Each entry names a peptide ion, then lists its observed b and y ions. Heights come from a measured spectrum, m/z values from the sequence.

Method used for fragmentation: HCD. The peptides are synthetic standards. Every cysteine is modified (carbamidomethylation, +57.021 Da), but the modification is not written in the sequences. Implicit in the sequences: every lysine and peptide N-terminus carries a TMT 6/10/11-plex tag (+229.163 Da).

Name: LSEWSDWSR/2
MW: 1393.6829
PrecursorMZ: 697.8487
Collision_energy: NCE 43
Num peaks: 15
175.119 569 y(1)
262.151 120 y(2)
343.254 300 b(1)
430.286 190 b(2)
448.230 999 y(3)
559.329 420 b(3)
563.257 40 y(4)
650.289 40 y(5)
745.408 90 b(4)
832.440 70 b(5)
836.369 120 y(6)
947.467 390 b(6)
965.411 20 y(7)
1052.443 120 y(8)
1133.547 10 b(7)

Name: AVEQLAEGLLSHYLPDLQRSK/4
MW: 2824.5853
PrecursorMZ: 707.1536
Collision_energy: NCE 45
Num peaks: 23
301.207 220 b(1)
376.276 280 y(1)
400.276 280 b(2)
430.779 320 y(5)++
463.308 200 y(2)
529.318 559 b(3)
536.819 240 y(7)++
593.361 120 y(8)++
657.377 999 b(4)
674.893 180 y(9)++
743.422 80 y(10)++
770.461 400 b(5)
786.938 80 y(11)++
841.498 200 b(6)
860.552 160 y(5)
970.541 140 b(7)
975.578 50 y(6)
1027.562 330 b(8)
1028.573 130 y(16)++
1072.631 280 y(7)
1140.646 70 b(9)
1185.715 100 y(8)
1348.779 80 y(9)

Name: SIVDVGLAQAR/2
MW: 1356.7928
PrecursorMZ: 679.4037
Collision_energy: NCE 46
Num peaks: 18
175.119 569 y(1)
246.156 130 y(2)
317.202 679 b(1)
374.215 40 y(3)
430.286 370 b(2)
445.252 80 y(4)
529.355 180 b(3)
558.336 50 y(5)
615.357 110 y(6)
644.382 999 b(4)
714.426 629 y(7)
743.450 140 b(5)
800.472 589 b(6)
829.453 70 y(8)
913.556 70 b(7)
928.521 60 y(9)
984.593 20 b(8)
1041.605 30 y(10)

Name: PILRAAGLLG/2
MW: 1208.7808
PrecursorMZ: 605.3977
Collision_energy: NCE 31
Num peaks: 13
189.123 190 y(2)
390.768 40 b(5)++
426.287 40 b(6)++
440.307 40 b(2)
454.798 90 b(7)++
511.340 470 b(8)++
553.391 60 b(3)
567.882 999 b(9)++
657.404 40 y(7)
709.492 20 b(4)
770.488 40 y(8)
883.572 30 y(9)
1021.672 70 b(8)